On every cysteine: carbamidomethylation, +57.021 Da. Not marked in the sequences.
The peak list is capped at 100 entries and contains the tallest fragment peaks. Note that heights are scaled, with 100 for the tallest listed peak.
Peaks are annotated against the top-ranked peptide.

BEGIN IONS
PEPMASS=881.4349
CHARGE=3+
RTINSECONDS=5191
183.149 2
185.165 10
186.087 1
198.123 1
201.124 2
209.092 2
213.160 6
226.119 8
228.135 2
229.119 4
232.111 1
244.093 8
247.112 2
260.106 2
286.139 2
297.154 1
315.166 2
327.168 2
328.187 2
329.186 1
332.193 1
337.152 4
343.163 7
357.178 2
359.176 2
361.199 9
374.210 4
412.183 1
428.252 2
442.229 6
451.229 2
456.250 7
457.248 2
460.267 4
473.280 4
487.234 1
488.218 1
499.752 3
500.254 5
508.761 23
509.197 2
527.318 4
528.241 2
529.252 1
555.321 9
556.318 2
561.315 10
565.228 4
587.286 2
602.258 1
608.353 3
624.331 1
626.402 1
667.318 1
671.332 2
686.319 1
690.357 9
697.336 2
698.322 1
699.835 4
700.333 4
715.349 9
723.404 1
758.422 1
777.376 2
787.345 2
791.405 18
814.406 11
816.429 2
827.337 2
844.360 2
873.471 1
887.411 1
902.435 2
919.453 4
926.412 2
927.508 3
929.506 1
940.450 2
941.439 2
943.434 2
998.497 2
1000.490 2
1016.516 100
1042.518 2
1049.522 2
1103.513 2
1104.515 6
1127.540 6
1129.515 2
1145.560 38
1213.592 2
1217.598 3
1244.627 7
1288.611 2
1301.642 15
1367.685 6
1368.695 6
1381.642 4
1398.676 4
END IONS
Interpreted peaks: y(2) (361.199) | y(3) (460.267) | y(4) (561.315) | y(5) (690.357) | y(6) (791.405) | y(7) (919.453) | y(8) (1016.516) | y(8)^2 (508.761) | y(9) (1145.560) | y(10) (1244.627) | y(11) (1301.642) | b(2) (213.160) | b(3) (328.187) | b(5) (456.250) | b(6) (555.321) | b(7) (715.349) | b(8) (814.406) | b(9) (927.508) | b(10) (1042.518) | b(12) (1213.592) | b(14) (1398.676) | y(7)-17 (902.435) | y(7)-18^2 (451.229) | y(8)-18 (998.497) | y(8)-18^2 (499.752) | y(8)-17^2 (500.254) | y(9)-18 (1127.540) | b(7)-18 (697.336) | b(14)-17 (1381.642) | a(2) (185.165) | a(5) (428.252) | a(6) (527.318) | int QG (186.087) | int PQ-28 (198.123) | int TV (201.124) | int PQ (226.119) | int GAV (228.135) | int LD (229.119) | int VC-28 (232.111) | int DGA (244.093) | int VC (260.106) | int LDG (286.139) | int PQT (327.168) | int DGAV (343.163) | int LDGA (357.178) | int VCV (359.176) | int CVLD (488.218)
Candidate sequences: {"VLDGAVCVLDGNQGVEPQTETVWR": "99%"}
Monoisotopic mass: 2641.2806 Da | Share of listed intensity explained: 76% | Neutral mass: 2641.283 Da | Order not shown by the fragments: V1-L2, G4-A5, G11-N12, W23-R24

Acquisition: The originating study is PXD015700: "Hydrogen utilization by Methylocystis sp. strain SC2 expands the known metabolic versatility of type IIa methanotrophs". The sample was obtained from Methylocystis hydrogenophila. Recorded for this sample: strain: SC2; material: cells. Enzymatic digestion was performed using trypsin. Run on Q Exactive.